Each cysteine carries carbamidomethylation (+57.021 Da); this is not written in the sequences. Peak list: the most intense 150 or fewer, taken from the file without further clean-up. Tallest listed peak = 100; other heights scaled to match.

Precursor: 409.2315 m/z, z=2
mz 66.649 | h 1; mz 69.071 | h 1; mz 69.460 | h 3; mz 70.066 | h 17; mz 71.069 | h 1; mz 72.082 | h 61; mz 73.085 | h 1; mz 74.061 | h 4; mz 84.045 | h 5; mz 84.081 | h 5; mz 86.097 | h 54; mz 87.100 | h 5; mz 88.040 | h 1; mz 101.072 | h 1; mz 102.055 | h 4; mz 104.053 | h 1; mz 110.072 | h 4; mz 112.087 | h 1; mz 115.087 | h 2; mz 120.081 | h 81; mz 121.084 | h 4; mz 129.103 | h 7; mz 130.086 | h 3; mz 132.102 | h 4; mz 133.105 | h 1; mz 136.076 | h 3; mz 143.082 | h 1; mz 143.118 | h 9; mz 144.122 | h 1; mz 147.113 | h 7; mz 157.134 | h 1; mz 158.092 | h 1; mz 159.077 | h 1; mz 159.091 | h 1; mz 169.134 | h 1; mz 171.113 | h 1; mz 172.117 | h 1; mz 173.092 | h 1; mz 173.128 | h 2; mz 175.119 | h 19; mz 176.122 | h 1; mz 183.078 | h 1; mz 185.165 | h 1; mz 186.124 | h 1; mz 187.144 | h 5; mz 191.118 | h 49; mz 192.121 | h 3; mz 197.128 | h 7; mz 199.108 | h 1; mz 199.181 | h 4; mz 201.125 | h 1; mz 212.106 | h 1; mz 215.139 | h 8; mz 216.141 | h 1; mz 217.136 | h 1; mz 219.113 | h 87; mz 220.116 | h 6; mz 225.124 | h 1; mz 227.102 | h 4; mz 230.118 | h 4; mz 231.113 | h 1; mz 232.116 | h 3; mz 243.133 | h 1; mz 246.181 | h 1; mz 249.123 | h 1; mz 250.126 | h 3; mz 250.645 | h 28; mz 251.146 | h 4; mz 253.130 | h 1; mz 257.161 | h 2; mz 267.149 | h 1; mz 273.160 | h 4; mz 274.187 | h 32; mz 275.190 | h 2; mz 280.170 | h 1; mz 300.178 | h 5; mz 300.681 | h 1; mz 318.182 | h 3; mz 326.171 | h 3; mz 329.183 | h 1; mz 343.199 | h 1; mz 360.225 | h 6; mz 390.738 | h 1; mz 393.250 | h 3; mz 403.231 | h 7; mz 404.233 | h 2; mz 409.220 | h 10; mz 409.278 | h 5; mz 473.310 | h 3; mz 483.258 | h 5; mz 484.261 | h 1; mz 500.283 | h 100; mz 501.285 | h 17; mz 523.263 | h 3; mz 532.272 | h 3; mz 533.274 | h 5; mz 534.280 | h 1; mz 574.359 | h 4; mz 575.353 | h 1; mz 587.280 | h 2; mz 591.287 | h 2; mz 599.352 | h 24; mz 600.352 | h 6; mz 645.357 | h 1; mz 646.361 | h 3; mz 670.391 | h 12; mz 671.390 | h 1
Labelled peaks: 70.066 P immonium, 71.069 P immonium isotope, 72.082 V immonium, 73.085 V immonium isotope, 84.045 E-H2O immonium, 102.055 E immonium, 112.087 R-NH3 immonium, 120.081 F immonium, 121.084 F immonium isotope, 143.118 internal AV-CO, 144.122 internal AV-CO isotope, 158.092 y1-NH3, 169.134 internal VP-CO, 171.113 internal AV, 175.119 y1, 176.122 y1 isotope, 191.118 a2, 192.121 a2 isotope, 197.128 internal VP, 199.108 internal PE-CO, 219.113 b2, 220.116 b2 isotope, 227.102 internal PE, 250.645 y4++, 251.146 y4++ isotope, 257.161 y2-NH3, 274.187 y2, 275.190 y2 isotope, 300.178 y5++, 300.681 y5++ isotope, 318.182 b3, 326.171 internal VPE, 403.231 y3, 404.233 y3 isotope, 483.258 y4-NH3, 484.261 y4-NH3 isotope, 500.283 y4, 501.285 y4 isotope, 599.352 y5, 600.352 y5 isotope, 670.391 y6, 671.390 y6 isotope
Ranking: {"FAVPEVR": "almost certain"}
Mods: none
Elemental formula: C38H60N10O10
Monoisotopic mass: 816.4494 Da
Precursor mass error: -1.1 ppm
Matched intensity: 74%
Precursor neutral mass: 816.448 Da

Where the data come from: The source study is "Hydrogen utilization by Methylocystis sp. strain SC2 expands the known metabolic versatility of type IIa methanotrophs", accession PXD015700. Sample source (organism): Methylocystis hydrogenophila. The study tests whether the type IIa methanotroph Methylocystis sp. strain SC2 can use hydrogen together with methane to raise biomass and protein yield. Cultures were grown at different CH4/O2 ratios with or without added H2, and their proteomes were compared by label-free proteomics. The sample: strain: SC2; material: cells. The peptides result from digestion with trypsin. Instrument used: Q Exactive.